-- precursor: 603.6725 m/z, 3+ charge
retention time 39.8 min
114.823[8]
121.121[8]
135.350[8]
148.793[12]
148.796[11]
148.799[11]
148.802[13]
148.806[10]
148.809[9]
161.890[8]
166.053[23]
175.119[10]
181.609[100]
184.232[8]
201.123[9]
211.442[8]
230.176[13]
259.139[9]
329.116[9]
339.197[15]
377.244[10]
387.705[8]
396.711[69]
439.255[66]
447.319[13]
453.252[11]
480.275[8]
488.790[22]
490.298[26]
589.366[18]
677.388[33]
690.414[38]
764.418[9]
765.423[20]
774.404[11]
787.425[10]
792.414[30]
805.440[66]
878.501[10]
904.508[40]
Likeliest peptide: FK[+229.1629]GDDIVDTVTLTR - 0.99
Molecular formula: C77[13C]4H134N19[15N]O26; Calculated mass: 1807.9883 Da; Error: +4.1 ppm; Backbone bonds with an ion: 8 of 13; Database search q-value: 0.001; Protein's organism: Escherichia coli; Measured neutral mass: 1807.996 Da; Order not fixed by the main ion series: F1-D4, T11-T13
Marked peaks: y1 (175.12), int. TV (201.12), y2-NH3 (259.14), b4^2 (339.20), b5-H2O^2 (387.71), b5^2 (396.71), b6^2 (453.25), y4 (490.30), y5 (589.37), b4 (677.39), y6 (690.41), a5 (764.42), b5-H2O (774.40), y7-H2O (787.43), b5 (792.41), y7 (805.44), y8 (904.51)

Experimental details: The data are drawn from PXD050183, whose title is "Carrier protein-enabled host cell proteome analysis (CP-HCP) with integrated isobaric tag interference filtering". The sample derives from Escherichia coli. Experimental condition: strain: DH5-alpha; material: cell lysate digest; medium: LB broth. The proteins underwent trypsin digestion. Instrument: Orbitrap Fusion; fragmentation: HCD.